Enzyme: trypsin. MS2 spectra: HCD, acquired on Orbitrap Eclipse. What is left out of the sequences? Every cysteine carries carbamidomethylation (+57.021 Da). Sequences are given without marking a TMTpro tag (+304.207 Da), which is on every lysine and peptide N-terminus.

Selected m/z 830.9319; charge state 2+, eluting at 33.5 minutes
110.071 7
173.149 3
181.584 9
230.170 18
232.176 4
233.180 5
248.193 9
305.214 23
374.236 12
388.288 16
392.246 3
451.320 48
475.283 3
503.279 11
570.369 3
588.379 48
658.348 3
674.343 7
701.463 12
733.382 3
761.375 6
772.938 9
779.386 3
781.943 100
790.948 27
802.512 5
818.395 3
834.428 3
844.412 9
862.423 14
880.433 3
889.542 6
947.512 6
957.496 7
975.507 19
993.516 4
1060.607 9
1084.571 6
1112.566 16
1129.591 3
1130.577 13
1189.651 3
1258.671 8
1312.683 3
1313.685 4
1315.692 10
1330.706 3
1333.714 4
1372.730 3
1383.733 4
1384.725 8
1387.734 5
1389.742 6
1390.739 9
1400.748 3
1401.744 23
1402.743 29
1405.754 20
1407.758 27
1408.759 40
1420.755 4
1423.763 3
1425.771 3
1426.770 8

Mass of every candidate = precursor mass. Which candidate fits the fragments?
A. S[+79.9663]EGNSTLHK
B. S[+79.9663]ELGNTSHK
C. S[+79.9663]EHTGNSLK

The answer is A. Compare the matched b and y ions: 7 for A, 5 for B and 3 for C.

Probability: 99%
Annotation:
110.071	H immonium
305.214	cleaved tag
451.320	y1
503.279	b2-H3PO4
570.369	y2-H2O
588.379	y2
674.343	b4-H3PO4
701.463	y3
761.375	b5-H3PO4
781.943	prec-H3PO4 2+
802.512	y4
862.423	b6-H3PO4
889.542	y5
975.507	b7-H3PO4
1060.607	y7
1112.566	b8-H3PO4
1189.651	y8